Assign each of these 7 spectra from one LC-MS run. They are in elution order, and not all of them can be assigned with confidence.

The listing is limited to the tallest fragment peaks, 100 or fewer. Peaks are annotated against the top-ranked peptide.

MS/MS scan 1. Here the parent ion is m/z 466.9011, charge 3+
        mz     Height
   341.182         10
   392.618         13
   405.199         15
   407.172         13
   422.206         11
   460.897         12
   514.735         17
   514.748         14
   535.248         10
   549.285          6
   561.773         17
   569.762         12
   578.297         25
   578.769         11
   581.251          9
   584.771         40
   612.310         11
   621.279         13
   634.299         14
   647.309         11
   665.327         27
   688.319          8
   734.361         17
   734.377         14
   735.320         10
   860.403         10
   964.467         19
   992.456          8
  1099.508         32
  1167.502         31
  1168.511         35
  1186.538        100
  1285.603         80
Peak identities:
- 422.206: y3 +QM[Oxidation]K
- 578.297: y5 +GV
- 665.327: y6 +S
- 514.735: y9++ +PE[Cation:Al]L
- 1099.508: y10 +A
- 1186.538: y11 +S
- 1285.603: y12 +V
- 621.279: b6
- 734.361: b7 +L
- 647.309: y6-H2O
- 964.467: y9-CH4SO
- 1168.511: y11-H2O
- 584.771: y11-H2O++
- 634.299: y12-H2O++
- 860.403: b9-H2O
- 460.897: precursor-H2O+++
Hits:
#1 IVSAPELSGVQM[Oxidation]K and an aluminium ion in place of three protons (+23.958 Da), position not fixed by the fragments (confidence 90%)
Precursor neutral mass: 1397.681 Da

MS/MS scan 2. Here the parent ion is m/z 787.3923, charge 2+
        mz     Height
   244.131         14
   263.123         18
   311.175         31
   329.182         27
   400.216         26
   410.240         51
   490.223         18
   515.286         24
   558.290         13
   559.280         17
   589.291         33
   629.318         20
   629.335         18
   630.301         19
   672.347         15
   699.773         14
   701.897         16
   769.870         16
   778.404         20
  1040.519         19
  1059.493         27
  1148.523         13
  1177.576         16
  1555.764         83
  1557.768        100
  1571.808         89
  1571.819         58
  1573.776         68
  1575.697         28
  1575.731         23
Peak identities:
- 244.131: y2 +D[Dehydrated]K
- 558.290: y5 +NTV
- 629.318: y6 +A
- 1059.493: y10
- 329.182: b3 +NIT
- 515.286: b5 +VS
- 630.301: b6 +D
- 311.175: b3-H2O
- 410.240: b4-H2O
- 1573.776: precursor
Hits:
#1 NITVSDDTVANTVD[Dehydrated]K (confidence 25%)
#2 NITVSDDTVANT[Dehydrated]VDK (confidence 15%)
Same sequence; the site is what is uncertain.
Precursor neutral mass: 1572.770 Da

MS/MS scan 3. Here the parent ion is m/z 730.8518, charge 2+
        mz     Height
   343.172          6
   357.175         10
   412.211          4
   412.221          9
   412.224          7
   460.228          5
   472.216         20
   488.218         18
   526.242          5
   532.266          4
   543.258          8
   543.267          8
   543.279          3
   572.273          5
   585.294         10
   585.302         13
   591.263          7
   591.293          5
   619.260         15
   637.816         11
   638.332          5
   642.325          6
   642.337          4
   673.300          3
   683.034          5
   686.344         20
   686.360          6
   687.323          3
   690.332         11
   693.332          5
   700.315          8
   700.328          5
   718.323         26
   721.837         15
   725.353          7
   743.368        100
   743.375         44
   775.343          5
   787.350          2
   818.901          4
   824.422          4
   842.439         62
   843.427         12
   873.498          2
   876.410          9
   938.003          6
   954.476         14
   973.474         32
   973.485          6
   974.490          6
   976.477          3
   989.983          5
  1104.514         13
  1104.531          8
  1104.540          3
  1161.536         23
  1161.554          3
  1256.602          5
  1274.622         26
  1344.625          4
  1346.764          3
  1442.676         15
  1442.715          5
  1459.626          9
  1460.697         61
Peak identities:
- 343.172: y3 +E[Dehydrated]GR
- 472.216: y4 +E
- 585.302: y5 +L
- 686.344: y6 +T
- 743.368: y7 +G
- 842.439: y8 +V
- 973.474: y9 +M
- 1104.514: y10 +M
- 1161.536: y11 +G
- 1274.622: y12 +L
- 637.816: y12++
- 357.175: b4
- 488.218: b5 +M
- 619.260: b6 +M
- 718.323: b7 +V
- 775.343: b8 +G
- 876.410: b9 +T
- 725.353: y7-H2O
- 824.422: y8-H2O
- 572.273: y11-H2O++
- 1256.602: y12-H2O
- 693.332: y13-H2O++
- 700.315: b7-H2O
- 591.263: a6
- 690.332: a7
- 721.837: precursor-H2O++
Hits:
#1 GELGMMVGTLEE[Dehydrated]GR (confidence 70%)
#2 GELGMMVGTLE[Dehydrated]EGR (confidence 15%)
Same sequence; the site is what is uncertain.
Precursor neutral mass: 1459.689 Da

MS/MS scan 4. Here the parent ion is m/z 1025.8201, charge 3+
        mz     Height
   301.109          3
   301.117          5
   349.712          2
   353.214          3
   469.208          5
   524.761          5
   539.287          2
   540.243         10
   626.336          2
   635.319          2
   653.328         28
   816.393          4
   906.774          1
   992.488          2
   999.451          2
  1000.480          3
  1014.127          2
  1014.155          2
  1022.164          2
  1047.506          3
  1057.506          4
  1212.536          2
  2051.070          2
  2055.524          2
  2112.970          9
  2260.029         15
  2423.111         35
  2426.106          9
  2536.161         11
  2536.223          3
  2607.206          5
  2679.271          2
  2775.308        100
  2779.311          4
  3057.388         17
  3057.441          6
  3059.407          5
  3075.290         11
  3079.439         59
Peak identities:
- 524.761: y9++
- 2112.970: y18
- 2260.029: y19 +F
- 2423.111: y20 +Y
- 2536.161: y21 +I
- 2607.206: y22 +A
- 2775.308: y24 +PA
- 301.117: b4
- 469.208: b6 +PA
- 540.243: b7 +A
- 653.328: b8 +I
- 816.393: b9 +Y
- 635.319: b8-H2O
Hits:
#1 GGGEPAAIYFDNSQTGWYLGMDK[Carbamidomethyl]DGQLK (confidence 25%)
#2 GGGEPAAIYFDNSQTGWYLGM[Carbamidomethyl]DKDGQLK (confidence 5%)
Same sequence; the site is what is uncertain.
Precursor neutral mass: 3074.438 Da

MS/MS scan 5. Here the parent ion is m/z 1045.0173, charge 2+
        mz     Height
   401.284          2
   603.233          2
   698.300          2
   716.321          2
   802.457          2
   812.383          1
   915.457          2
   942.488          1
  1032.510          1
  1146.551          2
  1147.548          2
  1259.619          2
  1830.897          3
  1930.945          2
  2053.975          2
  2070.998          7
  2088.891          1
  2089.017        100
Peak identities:
- 401.284: y3 +ILR
- 802.457: y7
- 1032.510: y9 +DN[Deamidated]
- 1147.548: y10 +D
- 915.457: y16++
- 1930.945: y17 +T
- 603.233: b6
- 716.321: b7 +I
- 942.488: b9 +LL
- 698.300: b7-H2O
- 812.383: b8-NH3
- 2089.017: precursor
Hits:
#1 TGTNNDILLDDN[Deamidated]GNMVILR (confidence 85%)
Formula: C86H145N25O33S
Error: +2.1 ppm
Bond coverage: 8 of 18
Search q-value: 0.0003
Precursor neutral mass: 2088.020 Da

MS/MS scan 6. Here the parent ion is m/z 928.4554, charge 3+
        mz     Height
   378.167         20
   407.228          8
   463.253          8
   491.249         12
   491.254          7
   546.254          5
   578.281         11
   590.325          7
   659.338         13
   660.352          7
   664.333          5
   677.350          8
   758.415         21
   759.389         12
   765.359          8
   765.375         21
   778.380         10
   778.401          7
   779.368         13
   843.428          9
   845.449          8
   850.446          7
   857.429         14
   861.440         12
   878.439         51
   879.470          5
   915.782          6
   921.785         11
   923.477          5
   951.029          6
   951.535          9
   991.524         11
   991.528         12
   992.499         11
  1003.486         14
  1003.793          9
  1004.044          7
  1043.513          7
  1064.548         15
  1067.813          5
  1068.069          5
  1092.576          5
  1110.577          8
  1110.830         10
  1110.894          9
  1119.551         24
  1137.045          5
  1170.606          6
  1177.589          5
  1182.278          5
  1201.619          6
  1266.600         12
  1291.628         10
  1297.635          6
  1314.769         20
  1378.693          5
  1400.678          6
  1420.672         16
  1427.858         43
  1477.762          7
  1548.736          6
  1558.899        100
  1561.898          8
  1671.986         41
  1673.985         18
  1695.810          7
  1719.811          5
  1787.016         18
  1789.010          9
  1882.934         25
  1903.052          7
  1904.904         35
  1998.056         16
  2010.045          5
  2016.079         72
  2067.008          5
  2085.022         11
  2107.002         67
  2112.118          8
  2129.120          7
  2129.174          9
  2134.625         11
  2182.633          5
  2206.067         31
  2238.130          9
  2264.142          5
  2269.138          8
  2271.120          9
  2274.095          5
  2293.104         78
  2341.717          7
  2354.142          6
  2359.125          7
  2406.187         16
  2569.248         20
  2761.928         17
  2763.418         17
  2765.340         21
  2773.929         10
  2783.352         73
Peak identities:
- 407.228: y3 +YPK
- 765.375: y6 +EQT
- 1064.548: y8 +WI
- 1904.904: y16
- 1003.486: y17++ +T
- 2107.002: y18 +T
- 2206.067: y19 +V
- 2293.104: y20 +S
- 2406.187: y21 +L
- 2569.248: y22 +Y
- 378.167: b3 +VDY
- 491.249: b4 +L
- 578.281: b5 +S
- 677.350: b6 +V
- 778.401: b7 +T
- 1719.811: b16
- 659.338: b6-H2O
- 861.440: b8-H2O
- 1378.693: b13-H2O
- 1477.762: b14-H2O
- 2359.125: b21-H2O
- 463.253: a4
- 2783.352: precursor
Hits:
#1 VDYLSVTTPYGISVSDWIEQTYPK with a sodium ion in place of a proton (+21.982 Da) (unlocalised) (confidence 40%)
Precursor neutral mass: 2782.344 Da

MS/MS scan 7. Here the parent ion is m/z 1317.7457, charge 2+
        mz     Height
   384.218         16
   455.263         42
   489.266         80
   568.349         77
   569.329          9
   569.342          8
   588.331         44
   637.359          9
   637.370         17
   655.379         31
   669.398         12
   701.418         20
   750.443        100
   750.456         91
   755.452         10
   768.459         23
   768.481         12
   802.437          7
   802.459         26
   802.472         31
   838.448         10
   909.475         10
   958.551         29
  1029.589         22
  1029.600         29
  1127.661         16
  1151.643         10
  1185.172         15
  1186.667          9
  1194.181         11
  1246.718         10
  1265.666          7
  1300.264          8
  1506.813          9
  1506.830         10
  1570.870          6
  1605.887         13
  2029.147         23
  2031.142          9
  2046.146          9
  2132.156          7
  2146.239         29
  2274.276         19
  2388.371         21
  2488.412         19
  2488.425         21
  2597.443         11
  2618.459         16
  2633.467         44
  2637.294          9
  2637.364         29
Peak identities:
- 489.266: y4
- 588.331: y5 +V
- 701.418: y6 +I
- 802.472: y7 +T
- 958.551: y9 +GV
- 1029.589: y10 +A
- 1570.870: y16
- 384.218: b3 +[Carbamidomethyl]-IVN
- 455.263: b4 +A
- 568.349: b5 +I
- 655.379: b6 +S
- 768.459: b7 +L
- 1151.643: b11
- 1506.830: b15
- 1605.887: b16 +V
- 2146.239: b22
- 2274.276: b23 +Q
- 2488.412: b25 +LT
- 637.370: b6-H2O
- 750.456: b7-H2O
- 2029.147: b21-H2O
Hits:
#1 [Carbamidomethyl]-IVNAISLPAQSAGNLVAGVTIVQLTQ (confidence 75%)
Precursor neutral mass: 2633.477 Da

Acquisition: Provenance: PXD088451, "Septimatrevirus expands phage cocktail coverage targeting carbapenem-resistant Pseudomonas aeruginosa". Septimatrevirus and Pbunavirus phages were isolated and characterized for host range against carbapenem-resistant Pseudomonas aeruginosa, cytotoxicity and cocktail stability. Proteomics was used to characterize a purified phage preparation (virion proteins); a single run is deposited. Proteolysis: trypsin. The mass spectrometer was timsTOF HT.